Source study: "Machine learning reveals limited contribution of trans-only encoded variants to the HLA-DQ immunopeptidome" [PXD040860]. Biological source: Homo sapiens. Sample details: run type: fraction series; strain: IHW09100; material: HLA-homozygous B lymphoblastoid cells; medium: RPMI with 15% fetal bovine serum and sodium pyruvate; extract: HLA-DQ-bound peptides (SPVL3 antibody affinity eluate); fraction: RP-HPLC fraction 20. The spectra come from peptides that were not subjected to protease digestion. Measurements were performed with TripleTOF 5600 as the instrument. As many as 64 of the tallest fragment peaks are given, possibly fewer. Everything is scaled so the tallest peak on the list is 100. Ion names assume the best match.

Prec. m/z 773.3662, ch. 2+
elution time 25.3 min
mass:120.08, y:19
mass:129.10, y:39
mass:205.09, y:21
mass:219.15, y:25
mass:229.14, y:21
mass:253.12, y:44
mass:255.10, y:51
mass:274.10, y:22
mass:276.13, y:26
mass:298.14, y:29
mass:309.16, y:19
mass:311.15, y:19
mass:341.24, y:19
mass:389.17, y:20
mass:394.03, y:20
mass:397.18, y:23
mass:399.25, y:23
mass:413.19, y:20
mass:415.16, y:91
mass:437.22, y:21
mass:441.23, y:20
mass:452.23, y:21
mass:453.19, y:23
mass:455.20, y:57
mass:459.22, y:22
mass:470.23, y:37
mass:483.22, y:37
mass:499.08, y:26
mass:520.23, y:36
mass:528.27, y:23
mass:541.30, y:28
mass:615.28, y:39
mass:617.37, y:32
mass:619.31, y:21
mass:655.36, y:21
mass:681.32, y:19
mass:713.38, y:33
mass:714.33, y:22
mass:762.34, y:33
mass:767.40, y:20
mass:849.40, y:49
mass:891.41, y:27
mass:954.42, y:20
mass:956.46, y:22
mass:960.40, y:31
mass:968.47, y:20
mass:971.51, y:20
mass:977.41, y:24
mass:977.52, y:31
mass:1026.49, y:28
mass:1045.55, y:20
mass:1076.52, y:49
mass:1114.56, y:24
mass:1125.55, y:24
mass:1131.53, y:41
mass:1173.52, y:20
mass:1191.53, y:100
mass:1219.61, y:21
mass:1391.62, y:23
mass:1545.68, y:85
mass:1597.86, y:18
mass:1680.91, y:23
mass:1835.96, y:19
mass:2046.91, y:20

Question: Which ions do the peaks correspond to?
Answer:
- immonium F, 120.08
- y4, 415.16
- b5-H2O, 452.23
- b5, 470.23
- y6, 615.28
- y7, 762.34
- y8, 849.40
- y9-NH3, 960.40
- y9, 977.41
- y10, 1076.52
- b11-NH3, 1114.56
- b11, 1131.53
- y11-H2O, 1173.52
- y11, 1191.53
- y13, 1391.62

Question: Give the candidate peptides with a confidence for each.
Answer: GPSIDVQSFTVHGDS (confident)

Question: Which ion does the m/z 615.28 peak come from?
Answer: The annotation at m/z 615.28 is y6, which stands for the last 6 residues (TVHGDS), charge 1+.